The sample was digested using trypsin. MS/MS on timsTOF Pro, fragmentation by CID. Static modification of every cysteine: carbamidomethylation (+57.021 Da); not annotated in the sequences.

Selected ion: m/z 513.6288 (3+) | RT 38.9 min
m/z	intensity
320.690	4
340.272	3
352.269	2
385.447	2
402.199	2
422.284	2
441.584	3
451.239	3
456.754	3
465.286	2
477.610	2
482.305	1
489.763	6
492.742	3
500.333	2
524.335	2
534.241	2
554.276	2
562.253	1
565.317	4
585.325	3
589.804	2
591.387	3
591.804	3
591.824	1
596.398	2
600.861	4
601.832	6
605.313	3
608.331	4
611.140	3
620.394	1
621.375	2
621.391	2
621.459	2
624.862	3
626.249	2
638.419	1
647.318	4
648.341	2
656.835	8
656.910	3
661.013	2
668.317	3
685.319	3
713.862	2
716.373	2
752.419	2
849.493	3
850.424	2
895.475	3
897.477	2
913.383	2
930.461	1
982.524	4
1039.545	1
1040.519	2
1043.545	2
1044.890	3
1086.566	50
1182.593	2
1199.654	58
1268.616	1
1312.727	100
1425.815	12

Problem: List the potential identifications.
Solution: LILISSNCPPLRR
Assignment confidence: 0.98

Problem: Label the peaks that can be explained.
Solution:
638.42	y5
456.75	y7²⁺
1086.57	y9
1199.65	y10
1312.73	y11
1425.82	y12
340.27	b3
524.34	y4-NH3
621.39	y5-NH3
895.48	y7-NH3
591.80	y10-NH3²⁺

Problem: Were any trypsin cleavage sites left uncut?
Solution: The peptide has 1, after R12.

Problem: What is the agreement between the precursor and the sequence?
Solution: The calculated m/z comes out at 513.6327, for an error of -7.6 ppm.